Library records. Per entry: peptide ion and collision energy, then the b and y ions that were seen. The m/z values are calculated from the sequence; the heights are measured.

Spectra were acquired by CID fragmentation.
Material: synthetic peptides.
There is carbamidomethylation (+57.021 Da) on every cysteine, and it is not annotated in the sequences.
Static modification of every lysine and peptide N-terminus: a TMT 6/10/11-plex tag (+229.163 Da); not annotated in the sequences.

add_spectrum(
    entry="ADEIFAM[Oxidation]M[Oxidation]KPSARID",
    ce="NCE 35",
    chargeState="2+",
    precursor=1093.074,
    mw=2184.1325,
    mz_array=[416.234,474.267,545.277,561.299,658.352,805.429,812.928,820.939,876.466,885.460,970.013,1015.610,1023.502,1026.555,1309.681,1380.718,1527.795,1640.870,1769.913],
    intensity_array=[77,15,62,8,77,31,15,38,54,69,46,77,23,100,8,8,23,8,8],
    ion=["b2","y4","b3","y5","y6","b5","b10 2+","y12 2+","b6","y13 2+","b13 2+","y7","b7","b14 2+","y9","y10","b9","y12","y13"]
)

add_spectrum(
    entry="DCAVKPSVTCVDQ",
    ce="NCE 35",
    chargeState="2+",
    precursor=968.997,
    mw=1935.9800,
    mz_array=[345.197,505.228,576.265,608.842,622.250,658.376,675.333,708.900,721.319,788.915,796.902,808.351,838.449,895.963,905.403,1032.591,1216.676,1262.661,1315.744,1361.730,1416.792,1432.767,1576.823,1592.797],
    intensity_array=[10,3,6,5,1,11,9,12,2,33,9,2,32,100,21,32,1,10,4,2,2,2,1,8],
    ion=["b1","b2","b3","b7 2+","y5","b8 2+","b4","b9 2+","y6","b10 2+","y12 2+","y7","b11 2+","b12 2+","y8","b5","b7","y9","b8","y10","b9","y11","b10","y12"]
)

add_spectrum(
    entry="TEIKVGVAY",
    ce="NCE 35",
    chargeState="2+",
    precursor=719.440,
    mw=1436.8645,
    mz_array=[253.118,331.218,460.260,465.805,508.277,515.339,543.850,573.345,593.384,628.903,865.534,930.602,978.619,1029.671,1086.692,1107.661,1185.761],
    intensity_array=[1,6,19,24,1,19,56,8,100,80,12,6,15,5,2,8,1],
    ion=["y2","b1","b2","b4 2+","y5","b5 2+","b6 2+","b3","b7 2+","b8 2+","y6","b4","y7","b5","b6","y8","b7"]
)